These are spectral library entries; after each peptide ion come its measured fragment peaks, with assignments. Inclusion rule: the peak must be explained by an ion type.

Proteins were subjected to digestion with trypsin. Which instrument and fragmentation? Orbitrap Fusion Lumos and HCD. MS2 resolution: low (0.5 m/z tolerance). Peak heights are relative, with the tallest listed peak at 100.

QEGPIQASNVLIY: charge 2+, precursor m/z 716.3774
182.07 32 y1
295.18 44 y2
508.31 27 b5-NH3
525.32 26 b5
636.35 20 b6-NH3
653.33 27 b6
707.46 36 prec-H2O²⁺
724.38 33 b7
725.34 10 b7 M+1
811.47 19 b8
907.57 27 y8
925.49 95 b9
926.45 37 b9 M+1
1006.51 39 b10-H2O
1024.54 100 b10
1025.55 48 b10 M+1
1119.64 27 b11-H2O
1120.59 31 b11-NH3
1137.58 57 b11
1138.59 31 b11 M+1
Confidence in the match: very strong

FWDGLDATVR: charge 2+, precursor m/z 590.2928
159.12 8 imm. W
175.18 39 y1
306.24 27 a2
334.20 16 b2
375.26 13 y3
446.33 19 y4
561.35 17 y5
562.43 8 y5 M+1
619.34 29 b5
620.32 10 b5 M+1
674.44 6 y6
731.50 41 y7
846.49 100 y8
847.46 40 y8 M+1
1032.58 15 y9
1033.63 8 y9 M+1
Confidence in the match: very strong

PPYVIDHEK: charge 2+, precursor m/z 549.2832
167.13 7 a2
195.09 6 b2
258.19 20 y2-H2O
276.21 19 y2
358.27 12 b3
411.89 33 b7²⁺
413.22 52 y3
414.25 12 y3 M+1
429.31 9 a4
452.37 6 y7²⁺
457.30 17 b4
476.45 31 b8²⁺
500.96 100 y8²⁺
510.27 6 y4-H2O
528.29 24 y4
540.58 54 prec-H2O²⁺
570.40 10 b5
623.39 7 y5-H2O
641.35 37 y5
642.29 13 y5 M+1
685.41 60 b6
686.39 20 b6 M+1
722.44 11 y6-H2O
740.47 58 y6
741.42 28 y6 M+1
794.54 8 a7
822.50 22 b7
823.48 9 b7 M+1
885.46 11 y7-H2O
903.53 56 y7
904.55 33 y7 M+1
951.51 13 b8
952.52 10 b8 M+1
982.54 12 y8-H2O
1000.58 88 y8
1001.56 56 y8 M+1
Confidence in the match: very strong